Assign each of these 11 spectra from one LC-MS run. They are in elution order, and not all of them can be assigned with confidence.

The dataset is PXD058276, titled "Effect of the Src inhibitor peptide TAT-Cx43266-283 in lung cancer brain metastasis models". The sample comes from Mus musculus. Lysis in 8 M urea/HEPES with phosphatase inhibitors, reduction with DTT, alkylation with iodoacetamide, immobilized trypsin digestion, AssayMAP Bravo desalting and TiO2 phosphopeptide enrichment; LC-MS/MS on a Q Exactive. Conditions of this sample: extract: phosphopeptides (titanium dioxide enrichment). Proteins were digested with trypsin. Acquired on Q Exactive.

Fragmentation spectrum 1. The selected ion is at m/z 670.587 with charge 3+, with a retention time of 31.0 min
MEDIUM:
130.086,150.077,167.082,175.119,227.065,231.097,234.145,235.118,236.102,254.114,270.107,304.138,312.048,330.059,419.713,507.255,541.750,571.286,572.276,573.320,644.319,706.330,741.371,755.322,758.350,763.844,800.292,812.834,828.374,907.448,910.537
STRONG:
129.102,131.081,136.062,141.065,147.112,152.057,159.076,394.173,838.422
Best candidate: GTEDGSGS[Phospho]PHS[Phospho]PPHLC[Carbamidomethyl]SK
Assignment confidence: favoured
Close rivals: GTEDGS[Phospho]GSPHS[Phospho]PPHLC[Carbamidomethyl]SK (outside chance)
Interpreted peaks for the leading candidate:
838.422,y7
129.102,y1-H2O
131.081,a2
141.065,b2-H2O
159.076,b2
394.173,y3
147.112,y1
270.107,b3-H2O
907.448,y8-H3PO4
507.255,y4
235.118,int(PH)
644.319,y5
755.322,y14-H3PO4^2
234.145,y2
741.371,y6
130.086,y1-NH3
812.834,y15-H3PO4^2
231.097,int(TE)
571.286,y10-H3PO4^2
419.713,y7^2

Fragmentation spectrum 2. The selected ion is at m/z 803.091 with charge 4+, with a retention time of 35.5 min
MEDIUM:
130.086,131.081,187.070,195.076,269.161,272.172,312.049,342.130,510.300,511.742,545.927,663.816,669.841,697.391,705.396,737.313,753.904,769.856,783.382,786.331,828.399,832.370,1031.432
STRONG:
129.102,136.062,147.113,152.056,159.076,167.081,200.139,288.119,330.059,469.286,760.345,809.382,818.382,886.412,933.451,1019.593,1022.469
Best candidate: TGEPS[Phospho]PPHDVLHEPPDTVS[Phospho]DDDKDHGKK
Assignment confidence: uncertain
Close rivals: TGEPS[Phospho]PPHDVLHEPPDT[Phospho]VSDDDKDHGKK (outside chance)
Interpreted peaks for the leading candidate:
129.102,y1-H2O
818.382,y15-H3PO4^2
159.076,b2
469.286,y4
147.113,y1
288.119,b3
130.086,y1-NH3
131.081,a2
769.856,y14-H3PO4^2
663.816,y12-H3PO4^2

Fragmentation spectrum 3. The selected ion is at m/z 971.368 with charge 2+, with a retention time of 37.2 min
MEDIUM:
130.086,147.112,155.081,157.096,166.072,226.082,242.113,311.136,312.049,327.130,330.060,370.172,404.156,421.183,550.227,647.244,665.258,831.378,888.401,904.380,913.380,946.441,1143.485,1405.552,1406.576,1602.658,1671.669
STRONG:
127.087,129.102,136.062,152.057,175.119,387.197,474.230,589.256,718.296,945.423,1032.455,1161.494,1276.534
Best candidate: GPSS[Phospho]QEDESGGLEDSPDR
Assignment confidence: probable
Interpreted peaks:
474.230,y4
1032.455,y10
175.119,y1
1276.534,y12
945.423,y9
387.197,y3
1161.494,y11
127.087,a2
589.256,y5
718.296,y6
1405.552,y13
155.081,b2
888.401,y8
1602.658,y15-H3PO4
1143.485,y11-H2O
831.378,y7
242.113,b3
370.172,y3-NH3
311.136,b4-H3PO4

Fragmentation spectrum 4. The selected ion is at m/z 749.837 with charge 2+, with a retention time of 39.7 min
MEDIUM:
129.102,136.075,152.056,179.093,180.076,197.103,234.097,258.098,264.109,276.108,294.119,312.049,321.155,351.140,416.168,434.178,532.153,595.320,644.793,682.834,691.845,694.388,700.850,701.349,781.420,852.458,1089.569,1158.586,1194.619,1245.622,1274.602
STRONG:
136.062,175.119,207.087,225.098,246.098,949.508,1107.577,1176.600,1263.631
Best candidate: HSS[Phospho]GTPASVGSLYR
Assignment confidence: favoured
Close rivals: HSSGT[Phospho]PASVGSLYR (outside chance)
Interpreted peaks for the leading candidate:
949.508,y9
225.098,b2
1176.600,y12-H3PO4
1107.577,y11
207.087,b2-H2O
175.119,y1
1263.631,y13-H3PO4
532.153,b5-H2O
595.320,y5
701.349,p-H3PO4^2 isotope
781.420,y7
700.850,p-H3PO4^2
294.119,b3-H3PO4
197.103,a2
136.075,Imm-Y
1089.569,y11-H2O
694.388,y6
852.458,y8
321.155,y2-NH3
351.140,b4-H3PO4

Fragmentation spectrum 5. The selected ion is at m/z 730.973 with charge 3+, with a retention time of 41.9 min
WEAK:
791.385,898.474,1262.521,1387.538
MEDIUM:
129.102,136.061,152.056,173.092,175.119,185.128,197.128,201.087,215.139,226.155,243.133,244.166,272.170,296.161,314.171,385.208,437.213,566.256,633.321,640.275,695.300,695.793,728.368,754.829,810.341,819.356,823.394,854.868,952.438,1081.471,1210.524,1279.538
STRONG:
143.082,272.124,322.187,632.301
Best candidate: AAELAETQS[Phospho]EEEKEEDFR
Assignment confidence: secure
Interpreted peaks:
322.187,y2
143.082,b2
272.124,b3
201.087,int(AE)
175.119,y1
695.300,y5
215.139,int(EL-CO)
854.868,y14-H3PO4^2
754.829,y12-H3PO4^2
823.394,y6
314.171,int(AEL)
1279.538,y10-H3PO4
952.438,y7
1081.471,y8
1210.524,y9
566.256,y4
437.213,y3
640.275,y10-H3PO4^2
185.128,int(LA)
173.092,int(AE-CO)
819.356,y13-H3PO4^2
243.133,int(EL)
385.208,b4
296.161,int(AEL-H2O)

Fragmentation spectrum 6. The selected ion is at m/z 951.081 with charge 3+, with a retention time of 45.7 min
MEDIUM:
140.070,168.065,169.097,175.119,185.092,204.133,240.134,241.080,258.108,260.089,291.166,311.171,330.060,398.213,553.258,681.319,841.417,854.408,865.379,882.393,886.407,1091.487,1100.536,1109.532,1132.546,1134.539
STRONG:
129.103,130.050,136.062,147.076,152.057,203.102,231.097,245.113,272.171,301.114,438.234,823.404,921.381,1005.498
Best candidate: TEGDSPAAALS[Phospho]PQM[Oxidation]HQEPVQQDFSGK
Assignment confidence: favoured
Close rivals: TEGDS[Phospho]PAAALSPQM[Oxidation]HQEPVQQDFSGK (outside chance)
Interpreted peaks for the leading candidate:
203.102,a2
231.097,b2
1005.498,y9
438.234,y4
129.103,y1-H2O
291.166,y3
240.134,int(PAA)
553.258,y5
886.407,y15^2
260.089,int(GDS)
311.171,int(PAAA)
1132.546,y21-H3PO4^2
1134.539,y10
854.408,y15-CH4SO^2
204.133,y2
681.319,y6

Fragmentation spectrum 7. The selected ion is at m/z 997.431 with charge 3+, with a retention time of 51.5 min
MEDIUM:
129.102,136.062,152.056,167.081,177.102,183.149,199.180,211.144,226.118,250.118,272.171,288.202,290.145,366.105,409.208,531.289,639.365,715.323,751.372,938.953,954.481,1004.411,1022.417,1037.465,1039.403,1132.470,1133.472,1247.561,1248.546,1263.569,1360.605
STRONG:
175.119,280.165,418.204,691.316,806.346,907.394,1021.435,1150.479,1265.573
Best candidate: LLNGSHENGDLDPTS[Phospho]PLENTDC[Carbamidomethyl]IQDR
Assignment confidence: probable
Interpreted peaks:
1265.573,b12
1150.479,y9
1021.435,y8
175.119,y1
691.316,y5
806.346,y6
907.394,y7
418.204,y3
183.149,int(PL-CO)
715.323,y12-H3PO4^2
1037.465,b10
1360.605,y11
1248.546,b12-NH3
1263.569,y10
290.145,y2
211.144,int(PL)
1247.561,b12-H2O
751.372,b7
1133.472,y9-H2O isotope
1132.470,y9-H2O
199.180,a2
531.289,y4
366.105,int(PTS[Phospho])
1004.411,y8-NH3

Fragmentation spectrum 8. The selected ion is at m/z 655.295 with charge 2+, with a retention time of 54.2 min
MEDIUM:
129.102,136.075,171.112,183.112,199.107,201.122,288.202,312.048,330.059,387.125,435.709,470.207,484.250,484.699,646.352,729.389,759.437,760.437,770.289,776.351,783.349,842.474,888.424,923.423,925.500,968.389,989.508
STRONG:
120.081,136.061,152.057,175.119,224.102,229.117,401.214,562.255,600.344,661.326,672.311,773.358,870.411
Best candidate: LDIPTGMT[Phospho]PER
Assignment confidence: secure
Interpreted peaks:
870.411,y8-H3PO4
175.119,y1
401.214,y3
229.117,b2
773.358,y7-H3PO4
672.311,y6-H3PO4
435.709,y8-H3PO4^2
201.122,a2
770.289,y6
968.389,y8
484.699,y8^2
484.250,y4-H3PO4

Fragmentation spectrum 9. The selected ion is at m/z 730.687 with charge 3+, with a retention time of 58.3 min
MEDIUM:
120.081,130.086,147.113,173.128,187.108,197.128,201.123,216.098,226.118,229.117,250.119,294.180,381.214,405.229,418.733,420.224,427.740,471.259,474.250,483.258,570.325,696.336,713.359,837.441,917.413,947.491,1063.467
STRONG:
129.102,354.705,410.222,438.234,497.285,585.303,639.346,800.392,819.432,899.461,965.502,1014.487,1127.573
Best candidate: KLGGDVS[Phospho]PTQIDVSQFGSFK
Assignment confidence: secure
Interpreted peaks:
800.392,y7
1014.487,y9
129.102,y1-H2O
585.303,y5
899.461,y8
965.502,b10-H3PO4
438.234,y4
1127.573,y10
639.346,b7-H3PO4
147.113,y1
187.108,int(VS)
917.413,b9-H2O
570.325,b6
294.180,y2
837.441,b9-H3PO4
696.336,y6-NH3
471.259,b5
713.359,y6
120.081,Imm-F
201.123,int(ID-CO)
381.214,y3
483.258,b10-H3PO4^2
229.117,int(ID)
216.098,int(SQ)
130.086,y1-NH3
420.224,y4-H2O

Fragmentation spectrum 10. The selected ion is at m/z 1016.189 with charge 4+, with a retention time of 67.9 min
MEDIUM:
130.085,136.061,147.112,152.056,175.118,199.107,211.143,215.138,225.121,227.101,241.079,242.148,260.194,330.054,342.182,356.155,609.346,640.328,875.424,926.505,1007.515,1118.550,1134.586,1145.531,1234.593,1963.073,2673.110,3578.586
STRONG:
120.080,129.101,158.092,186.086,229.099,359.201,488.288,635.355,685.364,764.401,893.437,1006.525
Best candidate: NAS[Phospho]TSFQELEDKKELS[Phospho]EESEDEELQLEEFPMLK
Assignment confidence: outside chance
Close rivals: NAS[Phospho]TSFQELEDKKELSEES[Phospho]EDEELQLEEFPMLK (outside chance); NAS[Phospho]TS[Phospho]FQELEDKKELSEESEDEELQLEEFPMLK (outside chance); NASTS[Phospho]FQELEDKKELS[Phospho]EESEDEELQLEEFPMLK (outside chance)
Interpreted peaks for the leading candidate:
488.288,y4
893.437,y7
1006.525,y8
158.092,a2
635.355,y5
120.080,Imm-F
186.086,b2
229.099,int(PM)
764.401,y6
129.101,y1-H2O
260.194,y2
1134.586,y9
342.182,int(PML)
147.112,y1
130.085,y1-NH3
242.148,int(LQ)
875.424,y14^2
356.155,b4-H3PO4

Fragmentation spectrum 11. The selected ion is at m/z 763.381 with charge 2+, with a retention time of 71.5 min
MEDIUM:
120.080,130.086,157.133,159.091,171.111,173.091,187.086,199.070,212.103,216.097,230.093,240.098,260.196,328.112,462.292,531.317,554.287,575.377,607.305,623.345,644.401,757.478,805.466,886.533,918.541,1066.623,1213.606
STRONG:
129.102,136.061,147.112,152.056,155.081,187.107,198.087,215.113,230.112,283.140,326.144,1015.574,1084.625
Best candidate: NS[Phospho]TKEEILAALEK
Assignment confidence: favoured
Close rivals: NST[Phospho]KEEILAALEK (outside chance)
Interpreted peaks for the leading candidate:
1015.574,y9
147.112,y1
129.102,y1-H2O
130.086,y1-NH3
531.317,y5
886.533,y8
757.478,y7
644.401,y6